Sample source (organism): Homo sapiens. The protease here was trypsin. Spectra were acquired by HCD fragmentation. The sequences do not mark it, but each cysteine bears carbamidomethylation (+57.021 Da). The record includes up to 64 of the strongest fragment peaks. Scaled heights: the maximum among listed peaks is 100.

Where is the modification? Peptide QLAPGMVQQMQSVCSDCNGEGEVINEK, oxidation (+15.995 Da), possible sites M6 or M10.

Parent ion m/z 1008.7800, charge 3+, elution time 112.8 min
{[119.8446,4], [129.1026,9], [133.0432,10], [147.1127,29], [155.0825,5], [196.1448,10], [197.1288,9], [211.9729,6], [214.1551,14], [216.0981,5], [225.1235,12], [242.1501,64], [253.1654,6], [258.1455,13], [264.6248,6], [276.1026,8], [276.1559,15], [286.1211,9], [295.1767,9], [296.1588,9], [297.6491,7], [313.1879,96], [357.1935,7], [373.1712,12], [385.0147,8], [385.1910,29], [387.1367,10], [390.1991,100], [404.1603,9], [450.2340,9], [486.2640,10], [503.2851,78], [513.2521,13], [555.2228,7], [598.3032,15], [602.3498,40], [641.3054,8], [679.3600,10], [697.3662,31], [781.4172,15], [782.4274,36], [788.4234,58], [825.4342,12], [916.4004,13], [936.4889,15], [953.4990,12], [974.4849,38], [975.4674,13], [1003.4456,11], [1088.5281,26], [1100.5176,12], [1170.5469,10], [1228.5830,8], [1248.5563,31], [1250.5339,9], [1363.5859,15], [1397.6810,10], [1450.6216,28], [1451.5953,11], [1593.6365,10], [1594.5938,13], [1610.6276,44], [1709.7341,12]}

The site is M10, and the peptide is written QLAPGMVQQM[Oxidation]QSVCSDCNGEGEVINEK. b6 at 598.3032, b7 at 697.3662 and b9 at 953.4990 can be explained by M10 but not by M6.

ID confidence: 99%
What each peak is:
390.1991 → y3
313.1879 → b3
503.2851 → y4
242.1501 → b2
788.4234 → y7
1610.6276 → y14
602.3498 → y5
974.4849 → y9
1248.5563 → y11
697.3662 → b7
147.1127 → y1
385.1910 → internal PGMV
1450.6216 → y13
1088.5281 → y10
276.1559 → y2
598.3032 → b6
1363.5859 → y12
214.1551 → a2
258.1455 → y2-H2O
513.2521 → internal PGMVQ
373.1712 → y3-NH3
1709.7341 → y15
1100.5176 → b10
953.4990 → b9
825.4342 → b8
225.1235 → b2-NH3
133.0432 → imm C(cam)
1593.6365 → y14-NH3
1397.6810 → b13-NH3
486.2640 → y4-NH3
679.3600 → b7-H2O
286.1211 → internal PGM
404.1603 → internal QQM[Oxidation]
129.1026 → y1-H2O
296.1588 → b3-NH3
295.1767 → b3-H2O
450.2340 → b5-NH3
1228.5830 → b11
641.3054 → internal PGMVQQ
276.1026 → internal QM[Oxidation]
357.1935 → y6-H2O^2
216.0981 → internal QS
155.0825 → internal PG